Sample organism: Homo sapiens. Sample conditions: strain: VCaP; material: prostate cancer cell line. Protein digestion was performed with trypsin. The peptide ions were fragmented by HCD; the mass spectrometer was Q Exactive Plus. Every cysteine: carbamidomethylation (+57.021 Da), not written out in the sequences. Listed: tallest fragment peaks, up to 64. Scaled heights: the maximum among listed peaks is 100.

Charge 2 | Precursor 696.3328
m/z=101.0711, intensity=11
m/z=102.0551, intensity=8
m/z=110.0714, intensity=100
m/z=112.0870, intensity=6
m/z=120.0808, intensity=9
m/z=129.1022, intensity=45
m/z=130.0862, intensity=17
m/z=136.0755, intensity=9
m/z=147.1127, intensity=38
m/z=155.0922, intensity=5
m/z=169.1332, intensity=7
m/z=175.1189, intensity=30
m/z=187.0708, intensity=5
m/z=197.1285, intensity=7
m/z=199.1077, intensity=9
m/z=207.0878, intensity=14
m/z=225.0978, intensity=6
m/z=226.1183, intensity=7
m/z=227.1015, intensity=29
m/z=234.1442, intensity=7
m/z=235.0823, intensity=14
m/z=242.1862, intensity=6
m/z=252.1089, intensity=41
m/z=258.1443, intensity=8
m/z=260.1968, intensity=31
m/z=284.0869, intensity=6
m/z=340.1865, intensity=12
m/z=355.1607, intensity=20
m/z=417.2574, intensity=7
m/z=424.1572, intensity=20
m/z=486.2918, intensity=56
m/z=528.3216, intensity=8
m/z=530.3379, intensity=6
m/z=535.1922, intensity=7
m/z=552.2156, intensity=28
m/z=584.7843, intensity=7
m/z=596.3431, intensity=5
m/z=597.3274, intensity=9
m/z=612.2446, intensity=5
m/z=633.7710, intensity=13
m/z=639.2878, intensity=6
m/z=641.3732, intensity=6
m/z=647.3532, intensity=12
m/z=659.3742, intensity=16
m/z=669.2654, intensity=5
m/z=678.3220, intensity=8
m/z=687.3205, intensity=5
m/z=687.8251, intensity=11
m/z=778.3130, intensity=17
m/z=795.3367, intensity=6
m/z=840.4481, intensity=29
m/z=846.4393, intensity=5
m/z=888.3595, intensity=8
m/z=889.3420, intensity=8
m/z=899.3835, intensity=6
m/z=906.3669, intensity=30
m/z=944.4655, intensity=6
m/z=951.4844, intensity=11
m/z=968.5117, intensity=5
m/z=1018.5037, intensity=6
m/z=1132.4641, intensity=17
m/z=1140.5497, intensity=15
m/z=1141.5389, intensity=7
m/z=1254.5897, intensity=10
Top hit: HNGDQPEQPELK - near certain, 99%
Modifications: none | Calculated mass: 1390.6477 Da | Mass error: +2.4 ppm | Cleavages seen: 8 of 11 | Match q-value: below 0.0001 | Taxon: Homo sapiens
What each peak is:
110.0714	imm H
486.2918	y4
129.1022	y1-H2O
252.1089	b2
147.1127	y1
260.1968	y2
906.3669	b8
840.4481	y7
227.1015	int. PE
552.2156	b5
355.1607	int. QPE
424.1572	b4
130.0862	y1-NH3
778.3130	b7
1132.4641	b10
1140.5497	y10
235.0823	b2-NH3
340.1865	int. PEL
951.4844	y8-NH3
101.0711	imm Q
1254.5897	y11
597.3274	y5-NH3
199.1077	int. PE-CO
889.3420	b8-NH3
102.0551	imm E
888.3595	b8-H2O
535.1922	b5-NH3
226.1183	int. QP
242.1862	y2-H2O
968.5117	y8
687.3205	prec-H2O^2
596.3431	y5-H2O